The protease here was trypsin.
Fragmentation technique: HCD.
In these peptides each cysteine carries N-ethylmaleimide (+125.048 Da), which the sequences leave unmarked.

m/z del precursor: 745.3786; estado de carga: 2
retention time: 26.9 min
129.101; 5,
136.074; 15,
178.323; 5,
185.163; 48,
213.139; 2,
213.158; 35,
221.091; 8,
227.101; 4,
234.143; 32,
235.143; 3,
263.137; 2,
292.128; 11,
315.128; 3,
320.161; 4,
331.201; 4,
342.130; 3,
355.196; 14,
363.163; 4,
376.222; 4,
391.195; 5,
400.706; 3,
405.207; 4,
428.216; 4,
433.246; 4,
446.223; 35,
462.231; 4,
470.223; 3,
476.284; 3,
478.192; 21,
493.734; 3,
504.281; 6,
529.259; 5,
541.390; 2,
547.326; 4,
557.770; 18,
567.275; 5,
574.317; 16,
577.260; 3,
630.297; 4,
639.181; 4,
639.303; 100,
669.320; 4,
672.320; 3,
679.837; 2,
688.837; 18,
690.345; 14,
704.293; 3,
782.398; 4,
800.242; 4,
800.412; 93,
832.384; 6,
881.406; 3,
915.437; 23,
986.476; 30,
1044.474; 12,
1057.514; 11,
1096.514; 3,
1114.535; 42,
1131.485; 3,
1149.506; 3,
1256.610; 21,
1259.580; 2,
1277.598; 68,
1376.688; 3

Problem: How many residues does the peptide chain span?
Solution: Its length is 14 residues.

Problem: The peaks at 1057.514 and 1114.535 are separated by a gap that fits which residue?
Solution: gap=57.021; residue=glycine (G); residue mass=57.021

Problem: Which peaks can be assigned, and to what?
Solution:
mz,ion
234.14,y2 +SK
446.22,y4 +PD
574.32,y5 +K
800.41,y7 +PE
400.71,y7²⁺
915.44,y8 +D
986.48,y9 +A
1057.51,y10 +A
529.26,y10²⁺
1114.54,y11 +G
557.77,y11²⁺
1277.60,y12 +Y
639.30,y12²⁺
688.84,y13²⁺ +V
213.16,b2 +IV
376.22,b3 +Y
433.25,b4 +G
504.28,b5 +A
690.35,b7 +AD
1256.61,b12
672.32,b13²⁺ +S
129.10,y1-H2O
428.22,y4-H2O
782.40,y7-H2O
1096.51,y11-H2O
1259.58,y12-H2O
630.30,y12-H2O²⁺
679.84,y13-H2O²⁺
185.16,a2
476.28,a5
221.09,YG internal
227.10,PE internal
235.14,VY-CO internal
263.14,VY internal
292.13,YGA internal
315.13,GAAD internal
320.16,VYG internal
342.13,DPE internal
355.20,PEK internal
363.16,YGAA internal
391.20,VYGA internal
470.22,DPEK internal
567.28,PEKPD internal
136.07,immonium Y

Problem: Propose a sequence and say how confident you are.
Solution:
1. IVYGAADPEKPDSK (99%)

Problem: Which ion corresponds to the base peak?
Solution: The ion at m/z 639.303 is y12²⁺, corresponding to the last 12 residues (YGAADPEKPDSK), charge 2+.

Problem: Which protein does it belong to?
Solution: RHTO0S14e04632g1_1 (RHTO0S_14e04632g, A0A061BKI0, Rhodotorula toruloides), residues 676 to 689 (not unique: other genes encoding it, 3).

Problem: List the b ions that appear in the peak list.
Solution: b2, b3, b4, b5, b7, b12 and b13.

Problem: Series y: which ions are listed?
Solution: y2, y4, y5, y7, y8, y9, y10, y11, y12 and y13.